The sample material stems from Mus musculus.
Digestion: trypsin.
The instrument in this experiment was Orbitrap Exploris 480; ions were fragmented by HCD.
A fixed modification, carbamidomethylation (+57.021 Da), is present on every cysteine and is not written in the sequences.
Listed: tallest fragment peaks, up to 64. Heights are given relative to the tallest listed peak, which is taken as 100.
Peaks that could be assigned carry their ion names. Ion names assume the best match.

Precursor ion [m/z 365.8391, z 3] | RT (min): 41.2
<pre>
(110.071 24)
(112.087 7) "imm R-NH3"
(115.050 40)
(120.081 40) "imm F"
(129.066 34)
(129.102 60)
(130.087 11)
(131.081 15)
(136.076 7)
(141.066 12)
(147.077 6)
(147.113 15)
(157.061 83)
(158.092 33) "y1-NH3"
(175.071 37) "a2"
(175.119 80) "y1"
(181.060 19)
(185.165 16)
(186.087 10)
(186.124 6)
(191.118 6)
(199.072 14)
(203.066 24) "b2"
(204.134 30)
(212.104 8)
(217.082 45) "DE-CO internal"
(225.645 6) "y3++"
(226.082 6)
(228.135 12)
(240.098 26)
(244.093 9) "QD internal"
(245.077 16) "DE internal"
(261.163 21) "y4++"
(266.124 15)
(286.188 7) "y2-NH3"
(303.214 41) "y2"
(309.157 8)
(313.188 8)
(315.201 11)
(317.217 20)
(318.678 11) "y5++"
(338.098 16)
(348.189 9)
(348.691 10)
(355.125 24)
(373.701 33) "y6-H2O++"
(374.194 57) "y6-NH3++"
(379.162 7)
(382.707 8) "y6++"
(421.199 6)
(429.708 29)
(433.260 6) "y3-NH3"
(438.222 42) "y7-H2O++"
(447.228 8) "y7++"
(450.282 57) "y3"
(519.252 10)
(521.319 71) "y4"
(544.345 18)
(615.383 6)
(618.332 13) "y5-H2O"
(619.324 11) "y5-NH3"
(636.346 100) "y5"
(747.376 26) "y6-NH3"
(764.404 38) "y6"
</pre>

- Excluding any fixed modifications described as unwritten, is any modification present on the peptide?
  None to report.

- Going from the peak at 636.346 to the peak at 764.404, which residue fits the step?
  The interval measures 128.058 and matches glutamine (Q), residue mass 128.059.

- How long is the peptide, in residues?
  Residues: 9.

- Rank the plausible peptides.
  SDEQDAFKR
Probability correct: 0.99

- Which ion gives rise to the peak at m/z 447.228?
  The ion y7++ accounts for m/z 447.228: the last 7 residues (EQDAFKR), charge 2+.